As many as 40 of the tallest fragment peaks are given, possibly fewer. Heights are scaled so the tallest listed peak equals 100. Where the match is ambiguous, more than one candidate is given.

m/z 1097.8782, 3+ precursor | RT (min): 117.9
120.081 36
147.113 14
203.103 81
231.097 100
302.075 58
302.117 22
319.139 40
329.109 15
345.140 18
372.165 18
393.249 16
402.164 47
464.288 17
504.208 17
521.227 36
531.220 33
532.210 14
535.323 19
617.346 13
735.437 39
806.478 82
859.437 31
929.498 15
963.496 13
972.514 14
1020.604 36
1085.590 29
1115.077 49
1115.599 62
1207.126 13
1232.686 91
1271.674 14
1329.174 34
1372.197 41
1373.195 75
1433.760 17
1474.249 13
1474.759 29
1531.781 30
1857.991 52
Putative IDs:
1) TENGFSDQAISFHPLDVSNPDTIASLAAFVK [firm]
Modifications: none
Precursor mass error: +1.0 ppm
Ion assignments:
ion	m/z
imm F	120.08
y1	147.11
a2	203.10
b2	231.10
int. NGF	319.14
b3	345.14
int. SFH	372.17
y3	393.25
b4	402.16
y4	464.29
b5-H2O	531.22
b5-NH3	532.21
y5	535.32
y7	735.44
y8	806.48
y18++	929.50
y10	1020.60
y21++	1115.08
y23++	1207.13
y12	1232.69
y26++	1372.20
y14	1433.76
y28++	1474.25
y28++ isotope	1474.76
y18	1857.99

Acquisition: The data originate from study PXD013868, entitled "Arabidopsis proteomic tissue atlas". Source species: Arabidopsis thaliana. Sample details: strain: Columbia-0; genotype: wild type. The digestion used trypsin. Spectra were acquired by HCD fragmentation; the instrument was Q Exactive HF.